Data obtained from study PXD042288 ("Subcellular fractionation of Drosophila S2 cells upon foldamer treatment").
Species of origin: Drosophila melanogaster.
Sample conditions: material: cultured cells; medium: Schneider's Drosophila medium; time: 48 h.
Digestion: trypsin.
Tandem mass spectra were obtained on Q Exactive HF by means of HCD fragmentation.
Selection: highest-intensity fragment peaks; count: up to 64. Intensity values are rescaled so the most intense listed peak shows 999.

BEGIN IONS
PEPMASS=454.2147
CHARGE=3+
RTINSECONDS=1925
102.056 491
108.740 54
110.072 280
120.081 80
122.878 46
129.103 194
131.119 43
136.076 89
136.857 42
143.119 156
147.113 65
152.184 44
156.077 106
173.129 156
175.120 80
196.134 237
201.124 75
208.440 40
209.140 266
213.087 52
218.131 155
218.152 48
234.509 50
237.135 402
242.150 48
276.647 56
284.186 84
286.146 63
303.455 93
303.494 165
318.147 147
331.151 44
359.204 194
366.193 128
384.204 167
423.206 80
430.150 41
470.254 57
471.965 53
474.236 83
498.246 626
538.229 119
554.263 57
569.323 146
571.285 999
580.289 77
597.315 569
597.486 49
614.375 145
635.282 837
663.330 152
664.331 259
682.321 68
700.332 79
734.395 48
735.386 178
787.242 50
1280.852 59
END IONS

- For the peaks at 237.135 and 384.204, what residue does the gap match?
  Gap 147.069: phenylalanine (F), residue mass 147.068.

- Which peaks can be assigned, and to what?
  102.056 → immonium E
110.072 → immonium H
120.081 → immonium F
175.120 → y1
209.140 → a2
213.087 → internal-PD
237.135 → b2
286.146 → y5-64^2
318.147 → y5^2
359.204 → y3-64
366.193 → b3-18
384.204 → b3
423.206 → y3
470.254 → a4
498.246 → b4
538.229 → y4
569.323 → a5
571.285 → y5-64
580.289 → b5-17
597.315 → b5
635.282 → y5
700.332 → y6-64

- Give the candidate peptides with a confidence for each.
  1. HVFNVEPDM(+15.99)TR (confident)

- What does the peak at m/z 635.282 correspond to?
  The peak at m/z 635.282 belongs to y5, i.e. the last 5 residues (PDMTR), charge 1+.

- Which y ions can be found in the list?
  y1, y3, y4 and y5.

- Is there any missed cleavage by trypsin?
  Missed sites: 0.